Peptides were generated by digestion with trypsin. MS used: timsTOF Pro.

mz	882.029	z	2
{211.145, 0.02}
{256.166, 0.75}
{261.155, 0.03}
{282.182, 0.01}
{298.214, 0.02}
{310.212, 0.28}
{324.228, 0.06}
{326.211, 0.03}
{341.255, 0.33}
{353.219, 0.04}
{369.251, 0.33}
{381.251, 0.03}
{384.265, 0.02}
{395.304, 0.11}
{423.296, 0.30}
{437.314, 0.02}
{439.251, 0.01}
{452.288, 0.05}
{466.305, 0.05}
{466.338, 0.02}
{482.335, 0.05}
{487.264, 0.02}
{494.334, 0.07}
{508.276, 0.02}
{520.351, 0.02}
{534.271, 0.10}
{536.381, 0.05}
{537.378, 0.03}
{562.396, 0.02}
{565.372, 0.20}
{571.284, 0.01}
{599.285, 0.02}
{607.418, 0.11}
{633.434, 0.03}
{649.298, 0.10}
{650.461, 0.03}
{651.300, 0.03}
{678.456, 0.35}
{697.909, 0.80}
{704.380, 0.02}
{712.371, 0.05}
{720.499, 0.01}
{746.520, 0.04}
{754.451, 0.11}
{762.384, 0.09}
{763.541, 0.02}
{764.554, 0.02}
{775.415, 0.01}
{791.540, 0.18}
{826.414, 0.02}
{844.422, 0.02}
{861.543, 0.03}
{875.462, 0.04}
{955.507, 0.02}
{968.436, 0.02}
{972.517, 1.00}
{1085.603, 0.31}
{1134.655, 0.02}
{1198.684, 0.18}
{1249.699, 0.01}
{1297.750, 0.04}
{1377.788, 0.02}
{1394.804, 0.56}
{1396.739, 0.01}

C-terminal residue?
It is lysine (K).

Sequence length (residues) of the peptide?
Length: 16 residues.

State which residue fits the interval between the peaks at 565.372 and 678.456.
gap=113.084; residue=leucine or isoleucine (L/I); residue mass=113.084

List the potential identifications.
#1 ALAIPVLLPLIDC[+57.0215]LNK	0.99

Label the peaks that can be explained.
| m/z | ion |
|---|---|
| 972.517 | y(8) |
| 697.909 | y(12)^2 |
| 256.166 | b(3) |
| 1394.804 | y(12) |
| 678.456 | b(7) |
| 341.255 | a(4) |
| 369.251 | b(4) |
| 1085.603 | y(9) |
| 423.296 | int IPVL |
| 310.212 | int IPV |
| 565.372 | b(6) |
| 1198.684 | y(10) |
| 791.540 | b(8) |
| 754.451 | y(13)^2 |
| 649.298 | y(5) |
| 534.271 | y(4) |
| 762.384 | y(6) |
| 324.228 | int LLP |
| 712.371 | int PLIDC[+57.0215]L |
| 466.305 | b(5) |
| 1297.750 | y(11) |
| 875.462 | y(7) |
| 650.461 | a(7) |
| 261.155 | y(2) |
| 633.434 | int PVLLPL |
| 537.378 | a(6) |
| 381.251 | int AIPV |
| 211.145 | int IP |
| 298.214 | int LAI |
| 520.351 | int PVLLP |
| 763.541 | a(8) |
| 599.285 | int PLIDC[+57.0215] |
| 1377.788 | y(12)-NH3 |
| 437.314 | int LLPL |
| 282.182 | int AIP |